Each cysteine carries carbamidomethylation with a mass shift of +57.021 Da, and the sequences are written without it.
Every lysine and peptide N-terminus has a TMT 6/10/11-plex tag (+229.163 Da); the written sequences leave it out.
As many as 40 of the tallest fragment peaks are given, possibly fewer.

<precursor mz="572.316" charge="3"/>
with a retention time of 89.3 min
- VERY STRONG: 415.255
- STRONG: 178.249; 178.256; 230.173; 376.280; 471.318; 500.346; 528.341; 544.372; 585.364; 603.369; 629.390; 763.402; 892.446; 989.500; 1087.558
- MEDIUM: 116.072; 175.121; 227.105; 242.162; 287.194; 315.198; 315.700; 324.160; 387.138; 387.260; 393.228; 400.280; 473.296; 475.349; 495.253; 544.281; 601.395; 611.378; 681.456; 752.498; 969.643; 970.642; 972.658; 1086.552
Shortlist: {"GQITPPECPLFAR": "99%"}
Mods: only the fixed ones
Molecular formula: C74[13C]4H124N19[15N]O21S
Calculated mass: 1713.9075 Da
Backbone bonds with an ion: 10 of 12
Protein: Hydrogenase expression/formation protein HypD (Dhaf_3634, B8FQW4)
Location: 324-336
Neutral mass: 1713.926 Da
Residues whose order the peaks leave open: P9-L10, F11-A12
Peak assignments: 175.121 is y1; 393.228 is y3; 603.369 is y5; 763.402 is y6; 892.446 is y7; 989.500 is y8; 495.253 is y8 2+; 1086.552 is y9; 287.194 is b1; 415.255 is b2; 528.341 is b3; 629.390 is b4; 611.378 is b4-H2O; 387.260 is a2; 500.346 is a3; 601.395 is a4; 227.105 is internal-PE; 324.160 is internal-PPE; 387.138 is internal-PEC; 230.173 is whole tag; 1087.558 is y9 isotope

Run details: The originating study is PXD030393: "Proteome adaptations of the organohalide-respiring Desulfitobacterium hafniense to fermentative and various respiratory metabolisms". The specimen is from Desulfitobacterium hafniense DCB-2. Sample details: strain: DCB-2; material: cells; extract: OFF-Gel peptide fraction; fraction: 08. Protein cleavage by trypsin. How were the spectra acquired? On Orbitrap Fusion Lumos, using HCD.